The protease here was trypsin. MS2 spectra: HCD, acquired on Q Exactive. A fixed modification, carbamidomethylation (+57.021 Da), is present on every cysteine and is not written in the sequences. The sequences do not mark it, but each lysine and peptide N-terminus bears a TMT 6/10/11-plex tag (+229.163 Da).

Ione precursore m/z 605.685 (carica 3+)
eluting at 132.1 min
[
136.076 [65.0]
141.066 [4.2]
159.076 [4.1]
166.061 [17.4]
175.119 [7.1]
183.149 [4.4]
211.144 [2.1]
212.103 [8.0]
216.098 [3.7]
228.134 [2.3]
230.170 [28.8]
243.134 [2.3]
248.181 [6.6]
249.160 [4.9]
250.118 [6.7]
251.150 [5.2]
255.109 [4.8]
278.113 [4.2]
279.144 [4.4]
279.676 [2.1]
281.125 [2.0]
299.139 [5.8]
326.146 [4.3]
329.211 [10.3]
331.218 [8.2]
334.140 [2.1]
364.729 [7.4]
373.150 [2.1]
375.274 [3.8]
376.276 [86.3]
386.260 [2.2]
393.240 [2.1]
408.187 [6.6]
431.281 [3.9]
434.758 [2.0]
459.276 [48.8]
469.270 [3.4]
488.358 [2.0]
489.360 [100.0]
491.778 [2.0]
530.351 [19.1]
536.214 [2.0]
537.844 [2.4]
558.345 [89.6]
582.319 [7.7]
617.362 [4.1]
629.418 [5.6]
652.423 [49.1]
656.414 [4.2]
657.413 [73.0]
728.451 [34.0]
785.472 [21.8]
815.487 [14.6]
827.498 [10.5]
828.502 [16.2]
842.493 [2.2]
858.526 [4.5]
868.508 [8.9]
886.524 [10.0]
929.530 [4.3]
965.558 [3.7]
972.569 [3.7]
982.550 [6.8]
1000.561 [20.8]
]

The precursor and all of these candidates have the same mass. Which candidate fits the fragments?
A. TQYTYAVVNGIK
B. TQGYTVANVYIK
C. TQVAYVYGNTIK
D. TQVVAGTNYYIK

(D)

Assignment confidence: confident
Identified fragments:
- y2, 489.360
- b3, 558.345
- y1, 376.276
- b4, 657.413
- imm(Y), 136.076
- y3, 652.423
- b2, 459.276
- b5, 728.451
- cleaved tag, 230.170
- b6, 785.472
- b8, 1000.561
- a3, 530.351
- y4, 815.487
- b7, 886.524
- b7-H2O, 868.508
- b1, 331.218
- b8-H2O, 982.550
- int(NY-CO), 250.118
- a4, 629.418
- a7, 858.526
- y5, 929.530
- int(NY), 278.113
- int(GT-H2O), 141.066
- int(GT), 159.076
- a2, 431.281
- a8, 972.569
- int(TN), 216.098
- int(QV), 228.134